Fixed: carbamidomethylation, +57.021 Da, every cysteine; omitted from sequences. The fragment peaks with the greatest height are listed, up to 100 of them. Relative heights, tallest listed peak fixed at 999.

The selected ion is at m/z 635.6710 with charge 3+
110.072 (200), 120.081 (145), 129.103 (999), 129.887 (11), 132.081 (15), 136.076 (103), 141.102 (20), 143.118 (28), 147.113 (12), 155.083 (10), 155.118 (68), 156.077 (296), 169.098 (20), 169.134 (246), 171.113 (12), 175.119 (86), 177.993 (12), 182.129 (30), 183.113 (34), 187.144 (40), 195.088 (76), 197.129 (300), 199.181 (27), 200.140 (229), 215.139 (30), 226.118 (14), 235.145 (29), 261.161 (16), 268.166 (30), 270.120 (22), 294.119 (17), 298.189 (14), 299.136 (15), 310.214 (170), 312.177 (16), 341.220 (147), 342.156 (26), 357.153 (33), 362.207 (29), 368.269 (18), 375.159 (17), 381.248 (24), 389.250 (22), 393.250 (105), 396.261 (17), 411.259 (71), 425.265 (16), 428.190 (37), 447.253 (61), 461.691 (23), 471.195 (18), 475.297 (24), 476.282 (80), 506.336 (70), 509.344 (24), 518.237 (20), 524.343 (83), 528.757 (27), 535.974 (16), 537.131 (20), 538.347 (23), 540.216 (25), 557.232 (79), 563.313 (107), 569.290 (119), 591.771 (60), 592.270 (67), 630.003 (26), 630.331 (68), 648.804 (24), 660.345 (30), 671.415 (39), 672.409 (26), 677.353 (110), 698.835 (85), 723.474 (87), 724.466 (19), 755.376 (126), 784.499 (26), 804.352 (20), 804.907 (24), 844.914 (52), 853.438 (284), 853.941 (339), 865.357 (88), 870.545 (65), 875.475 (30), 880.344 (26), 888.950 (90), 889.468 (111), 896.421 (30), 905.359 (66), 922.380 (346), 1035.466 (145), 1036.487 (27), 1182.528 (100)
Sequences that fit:
* KAPVLTLFIGGNHEASNH [very strong]
Calculated mass: 1903.9904 Da
Error: +0.4 ppm
Intensity explained: 51%
Backbone bonds with an ion: 14 of 17
Source protein: Lariat debranching enzyme (DBR1, Q9UK59)
Protein positions: 73-90
Organism: Homo sapiens
Precursor neutral mass: 1903.991 Da
Stretches of unproven order: T6-L7, G11-H13
Peak labels: imm H (110.072); imm F (120.081); y1 (156.077); b2-H2O (182.129); b2-NH3 (183.113); b2 (200.140); APV internal (268.166); y2 (270.120); PVL internal (310.214); y3 (357.153); TLF internal (362.207); a4 (368.269); APVL internal (381.248); b4 (396.261); PVLT internal (411.259); y4 (428.190); y9++ (461.691); b5 (509.344); y10++ (518.237); PVLTL internal (524.343); y5 (557.232); y16+++ (569.290); y11++ (591.771); y11++ isotope (592.270); PVLTLF internal (671.415); y13++ (698.835); b7 (723.474); y14++ (755.376); y15++ (804.907); y16++ (853.438); y16++ isotope (853.941); y8 (865.357); b8 (870.545); b17++ (875.475); y17++ (888.950); y9-NH3 (905.359); y9 (922.380); y10 (1035.466); y11 (1182.528)

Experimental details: Sample organism: Homo sapiens. The peptide ions were fragmented by HCD.